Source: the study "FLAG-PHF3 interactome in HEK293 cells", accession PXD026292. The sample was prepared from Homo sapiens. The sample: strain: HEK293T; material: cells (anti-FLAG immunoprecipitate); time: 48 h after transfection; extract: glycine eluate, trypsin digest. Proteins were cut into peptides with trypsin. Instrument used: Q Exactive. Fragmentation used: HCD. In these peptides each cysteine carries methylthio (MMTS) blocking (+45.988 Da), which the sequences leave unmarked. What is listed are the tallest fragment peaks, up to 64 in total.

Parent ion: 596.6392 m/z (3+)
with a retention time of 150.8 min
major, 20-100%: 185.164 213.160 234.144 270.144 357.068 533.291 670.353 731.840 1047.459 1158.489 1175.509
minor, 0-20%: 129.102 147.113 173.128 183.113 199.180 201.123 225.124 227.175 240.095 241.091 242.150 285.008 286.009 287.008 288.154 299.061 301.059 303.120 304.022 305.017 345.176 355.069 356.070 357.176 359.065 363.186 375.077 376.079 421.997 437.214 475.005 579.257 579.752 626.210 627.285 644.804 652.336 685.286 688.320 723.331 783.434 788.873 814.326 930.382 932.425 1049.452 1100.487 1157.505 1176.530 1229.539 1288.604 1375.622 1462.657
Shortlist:
* VLISSLQDCLHGIESK	0.99
Molecular formula: C76H130N20O25S2
Precursor mass error: +0.0 ppm
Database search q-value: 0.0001
Taxon: Homo sapiens
Measured neutral mass: 1786.896 Da
Annotated peaks: y1-18 129.102, y1 147.113, IS-28 internal 173.128, IS-18 internal 183.113, a2 185.164, LI-28 internal 199.180, IS internal 201.123, b2 213.160, LI internal 227.175, y2 234.144, LQ internal 242.150, ISS-18 internal 270.144, ISS internal 288.154, y3-18 345.176, LQD internal 357.176, y3 363.186, HGIE internal 437.214, y5 533.291, y10-18^2 579.257, y10-17^2 579.752, y11^2 644.804, y6-18 652.336, y6 670.353, y12^2 688.320, y13-17^2 723.331, y13^2 731.840, y7 783.434, y8 932.425, y9 1047.459, y10-18 1157.505, y10-17 1158.489, y10 1175.509, y11 1288.604, y12 1375.622, y13 1462.657